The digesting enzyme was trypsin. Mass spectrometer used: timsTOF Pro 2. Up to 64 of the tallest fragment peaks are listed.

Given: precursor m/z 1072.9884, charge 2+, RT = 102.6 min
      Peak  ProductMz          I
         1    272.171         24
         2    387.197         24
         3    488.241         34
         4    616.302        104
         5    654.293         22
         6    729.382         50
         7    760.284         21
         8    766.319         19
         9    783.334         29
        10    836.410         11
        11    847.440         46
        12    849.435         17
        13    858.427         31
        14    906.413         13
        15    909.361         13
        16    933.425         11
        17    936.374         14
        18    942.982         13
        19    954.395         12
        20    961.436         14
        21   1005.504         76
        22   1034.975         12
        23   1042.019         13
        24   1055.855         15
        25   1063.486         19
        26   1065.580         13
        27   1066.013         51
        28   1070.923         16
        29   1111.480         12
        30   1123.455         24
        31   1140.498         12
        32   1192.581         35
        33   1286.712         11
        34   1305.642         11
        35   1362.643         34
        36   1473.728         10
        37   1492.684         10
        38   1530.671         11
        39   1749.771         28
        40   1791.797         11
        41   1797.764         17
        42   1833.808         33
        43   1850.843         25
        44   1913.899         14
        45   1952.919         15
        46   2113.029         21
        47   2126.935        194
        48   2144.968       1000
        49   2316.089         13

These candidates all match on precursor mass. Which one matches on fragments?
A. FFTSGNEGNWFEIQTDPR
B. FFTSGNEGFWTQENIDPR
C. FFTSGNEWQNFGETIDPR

Select A (FFTSGNEGNWFEIQTDPR). The number of matched b and y ions is 14 for A, 8 for B and 7 for C.

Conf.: 99%
Fragment ions: 272.171 = y_2, 387.197 = y_3, 488.241 = y_4, 616.302 = y_5, 654.293 = b_6, 729.382 = y_6, 766.319 = b_7-NH3, 783.334 = b_7, 858.427 = y_7, 936.374 = b_9-H2O, 954.395 = b_9, 1005.504 = y_8, 1123.455 = b_10-NH3, 1305.642 = y_10, 1362.643 = y_11, 1749.771 = y_15, 1833.808 = y_16-NH3, 1850.843 = y_16, 2144.968 = prec